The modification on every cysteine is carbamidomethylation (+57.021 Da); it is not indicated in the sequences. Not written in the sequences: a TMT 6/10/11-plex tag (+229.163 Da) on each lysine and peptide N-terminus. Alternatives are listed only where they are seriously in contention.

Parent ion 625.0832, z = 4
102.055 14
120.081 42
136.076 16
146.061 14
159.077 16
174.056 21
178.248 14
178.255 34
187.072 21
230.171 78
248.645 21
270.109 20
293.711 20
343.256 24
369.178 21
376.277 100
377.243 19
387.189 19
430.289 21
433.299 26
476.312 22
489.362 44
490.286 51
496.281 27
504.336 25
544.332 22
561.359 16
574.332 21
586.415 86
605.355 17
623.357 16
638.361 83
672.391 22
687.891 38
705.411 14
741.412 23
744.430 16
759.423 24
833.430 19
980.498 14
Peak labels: 376.277 = y_1 +K, 489.362 = y_2 +L, 586.415 = y_3 +P, 293.711 = y_3^2, 343.256 = b_1 +L, 430.289 = b_2 +S, 544.332 = b_3 +N, 672.391 = b_4 +Q, 759.423 = b_5 +S, 741.412 = b_5-H2O, 102.055 = imm(E), 120.081 = imm(F), 230.171 = cleaved tag
Best hit: LSNQSFSGM[+15.9949]IDAQTGEPLK - 90%
Modifications: oxidation on M9
Calculated monoisotopic mass: 2496.2936 Da
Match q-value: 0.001
Source protein: Propeptide PepSY amd peptidase M4 (Dhaf_1316, B8G254)
Precursor neutral mass: 2496.304 Da
Order taken from the database: F6-E16

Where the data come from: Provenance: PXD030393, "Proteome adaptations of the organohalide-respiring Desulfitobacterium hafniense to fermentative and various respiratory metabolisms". Organism(s): Desulfitobacterium hafniense DCB-2. Sample details: strain: DCB-2; material: cells; extract: OFF-Gel peptide fraction; fraction: 02. Enzyme: trypsin. For these measurements the instrument was Orbitrap Fusion Lumos and fragmentation was done by HCD.